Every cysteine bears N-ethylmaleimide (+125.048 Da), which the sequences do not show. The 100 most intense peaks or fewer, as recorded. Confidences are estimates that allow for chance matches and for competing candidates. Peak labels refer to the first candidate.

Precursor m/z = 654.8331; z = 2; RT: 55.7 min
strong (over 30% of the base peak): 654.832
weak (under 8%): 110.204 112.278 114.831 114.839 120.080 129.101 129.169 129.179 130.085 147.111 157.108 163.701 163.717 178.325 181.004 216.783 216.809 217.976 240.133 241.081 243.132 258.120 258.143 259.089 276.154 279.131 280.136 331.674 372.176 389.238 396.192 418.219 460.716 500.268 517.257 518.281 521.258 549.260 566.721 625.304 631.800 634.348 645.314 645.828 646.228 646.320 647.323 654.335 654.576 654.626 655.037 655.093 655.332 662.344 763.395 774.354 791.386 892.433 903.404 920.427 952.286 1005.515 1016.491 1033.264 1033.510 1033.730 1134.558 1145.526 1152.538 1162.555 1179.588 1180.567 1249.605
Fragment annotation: y1 +K 147.11; y2 +E 276.15; y3 +L 389.24; y4 +E 518.28; b3 +RFN 418.22; b4 +M 549.26; b5 +I 662.34; b5++ 331.67; b6 +E 791.39; b6++ 396.19; b7 +E 920.43; b7++ 460.72; b8 +L 1033.51; b8++ 517.26; b9 +E 1162.56; y1-H2O 129.10; y1-NH3 130.09; y2-H2O 258.14; y4-H2O 500.27; y9-H2O 1134.56; b5-NH3 645.31; b6-NH3 774.35; b7-NH3 903.40; b8-NH3 1016.49; b9-NH3 1145.53; a5 634.35; a7 892.43; a8 1005.52; precursor-H2O++ 645.83; precursor-NH3++ 646.32; precursor++ 654.83; IE internal 243.13; IEE internal 372.18; F immonium 120.08; precursor++ isotope 655.33
Candidates: {"RFNMIEELEK": "99%"}
Mods: none
Formula: C57H93N15O18S
Calculated monoisotopic mass: 1307.6544 Da
Precursor mass error: -2.1 ppm
Share of listed intensity explained: 93%
Residues whose order the peaks leave open: R1-N3

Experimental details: The study covers Yarrowia lipolytica and Rhodotorula toruloides. Experimental condition: strain: IFO0880; material: cells; method: label-free data-dependent acquisition, Orbitrap Fusion Lumos. Digestion enzyme: trypsin. Fragmentation was carried out by HCD.